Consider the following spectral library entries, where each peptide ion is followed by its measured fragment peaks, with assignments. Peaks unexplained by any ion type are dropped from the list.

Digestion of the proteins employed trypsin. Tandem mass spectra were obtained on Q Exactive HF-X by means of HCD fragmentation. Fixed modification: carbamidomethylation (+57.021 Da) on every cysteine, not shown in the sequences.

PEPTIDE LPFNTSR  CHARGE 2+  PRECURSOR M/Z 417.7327
120.083	25	imm. F
175.122	26	y1
183.152	22	a2
211.146	9	b2
217.137	22	internal-PF-CO
245.132	13	internal-PF
361.190	100	y6^2+
363.205	8	y3
477.248	43	y4
624.319	61	y5
721.372	43	y6
Chance of being right: 0.99

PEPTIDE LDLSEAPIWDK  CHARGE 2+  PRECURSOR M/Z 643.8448
129.104	43	y1-H2O
147.115	55	y1
201.126	100	a2
229.121	98	b2
448.224	44	y3
658.365	90	y5
729.401	53	y6
858.446	40	y7
945.481	90	y8
Chance of being right: 0.99